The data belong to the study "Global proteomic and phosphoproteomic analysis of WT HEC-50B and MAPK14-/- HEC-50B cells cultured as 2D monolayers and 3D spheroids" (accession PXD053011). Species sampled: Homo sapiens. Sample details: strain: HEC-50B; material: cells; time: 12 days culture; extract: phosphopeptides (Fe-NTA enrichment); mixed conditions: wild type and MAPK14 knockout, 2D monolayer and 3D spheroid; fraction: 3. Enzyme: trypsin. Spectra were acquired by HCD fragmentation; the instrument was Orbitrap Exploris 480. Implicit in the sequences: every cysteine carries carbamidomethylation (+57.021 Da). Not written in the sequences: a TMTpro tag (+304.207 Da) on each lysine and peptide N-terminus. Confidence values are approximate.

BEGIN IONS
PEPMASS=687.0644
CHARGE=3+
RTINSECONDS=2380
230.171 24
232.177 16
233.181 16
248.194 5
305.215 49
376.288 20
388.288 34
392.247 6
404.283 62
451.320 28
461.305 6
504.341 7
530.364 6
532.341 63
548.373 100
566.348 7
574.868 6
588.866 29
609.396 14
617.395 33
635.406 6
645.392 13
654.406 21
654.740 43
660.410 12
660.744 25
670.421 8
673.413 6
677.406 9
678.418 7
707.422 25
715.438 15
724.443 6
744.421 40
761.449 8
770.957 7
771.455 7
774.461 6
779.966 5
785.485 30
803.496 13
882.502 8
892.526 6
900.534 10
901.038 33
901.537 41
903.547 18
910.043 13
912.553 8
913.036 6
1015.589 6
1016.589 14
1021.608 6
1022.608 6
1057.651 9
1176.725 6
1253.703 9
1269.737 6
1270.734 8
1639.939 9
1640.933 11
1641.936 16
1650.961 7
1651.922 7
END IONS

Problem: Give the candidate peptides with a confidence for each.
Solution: VQPDKPAS[+79.9663]PK
Estimated probability: 99%
Lower-ranked matches: none

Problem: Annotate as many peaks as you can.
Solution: [(305.22, "whole tag"), (376.29, "a1"), (404.28, "b1"), (451.32, "y1"), (530.36, "y2-18"), (532.34, "b2"), (548.37, "y2"), (588.87, "b5^2+"), (609.40, "y6-98^2+"), (617.40, "y3-98"), (645.39, "PDK internal"), (654.41, "precursor-98^3+"), (654.74, "precursor-98^3+ M+1"), (707.42, "b8-98^2+"), (715.44, "y8-98^2+"), (744.42, "b4"), (785.49, "y5-98"), (1176.73, "b5")]